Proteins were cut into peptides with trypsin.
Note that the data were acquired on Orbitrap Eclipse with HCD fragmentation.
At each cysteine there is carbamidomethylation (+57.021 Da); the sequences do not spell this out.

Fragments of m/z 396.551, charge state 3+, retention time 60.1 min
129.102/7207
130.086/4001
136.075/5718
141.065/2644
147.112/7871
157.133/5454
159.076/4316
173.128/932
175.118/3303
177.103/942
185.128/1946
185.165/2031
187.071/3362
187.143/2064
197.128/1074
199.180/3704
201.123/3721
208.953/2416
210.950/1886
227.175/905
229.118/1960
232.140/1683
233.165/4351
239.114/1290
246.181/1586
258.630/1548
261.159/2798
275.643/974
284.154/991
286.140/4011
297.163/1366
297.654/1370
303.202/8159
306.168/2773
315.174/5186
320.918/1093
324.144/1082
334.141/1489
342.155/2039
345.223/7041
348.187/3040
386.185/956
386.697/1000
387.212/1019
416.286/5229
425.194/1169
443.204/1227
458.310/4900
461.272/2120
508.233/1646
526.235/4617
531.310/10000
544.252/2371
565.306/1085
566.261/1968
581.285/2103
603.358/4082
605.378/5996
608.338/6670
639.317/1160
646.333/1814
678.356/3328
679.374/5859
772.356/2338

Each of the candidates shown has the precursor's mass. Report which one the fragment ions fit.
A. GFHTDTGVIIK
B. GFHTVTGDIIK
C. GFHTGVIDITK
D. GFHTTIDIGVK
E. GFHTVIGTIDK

Option: D; peptide: GFHTTIDIGVK. Count of matched b and y ions: 4 for A, 4 for B, 3 for C, 9 for D and 3 for E.

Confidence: 99%
Identified fragments: y1-H2O (129.102), y1-NH3 (130.086), y1 (147.112), a2 (177.103), y2 (246.181), internal DIG (286.140), y3 (303.202), b3-H2O (324.144), b3 (342.155), internal FHT (386.185), y4 (416.286), b4-H2O (425.194), b4 (443.204), b5-H2O (526.235), y5 (531.310), b5 (544.252), b6-H2O (639.317), b7 (772.356)